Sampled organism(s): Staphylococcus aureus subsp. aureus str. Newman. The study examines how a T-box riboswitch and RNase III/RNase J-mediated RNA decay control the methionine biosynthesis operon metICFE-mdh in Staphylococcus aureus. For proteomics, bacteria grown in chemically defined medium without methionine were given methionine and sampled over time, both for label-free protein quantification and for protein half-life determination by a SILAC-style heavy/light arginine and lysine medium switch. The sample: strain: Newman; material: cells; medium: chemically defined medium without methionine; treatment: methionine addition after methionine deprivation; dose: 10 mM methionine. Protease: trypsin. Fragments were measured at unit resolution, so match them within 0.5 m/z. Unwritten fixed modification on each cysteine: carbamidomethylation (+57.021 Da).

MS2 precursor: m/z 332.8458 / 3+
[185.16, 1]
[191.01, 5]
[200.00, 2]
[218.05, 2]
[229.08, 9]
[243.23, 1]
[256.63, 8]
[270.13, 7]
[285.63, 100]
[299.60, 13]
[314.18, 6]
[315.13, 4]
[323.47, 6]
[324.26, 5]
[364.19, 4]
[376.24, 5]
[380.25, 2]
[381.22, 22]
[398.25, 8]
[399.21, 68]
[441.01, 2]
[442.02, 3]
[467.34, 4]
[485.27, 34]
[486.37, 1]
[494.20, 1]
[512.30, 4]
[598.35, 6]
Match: IHSFIEDK[Label:13C(6)15N(2)]
Confidence: 0.98
Mods: a heavy SILAC label on K8; Chemical formula: C39[13C]6H69N9[15N]2O14; Calculated monoisotopic mass: 995.5167 Da; Error: -1.2 ppm; Residues whose order the peaks leave open: I1-F4, D7-K8
Labelled peaks: 256.63 -> y4²⁺, 270.13 -> y2, 299.60 -> b5²⁺, 364.19 -> b6²⁺, 381.22 -> y3-H2O, 399.21 -> y3, 467.34 -> b4-H2O, 485.27 -> b4, 486.37 -> b4+i, 512.30 -> y4, 598.35 -> b5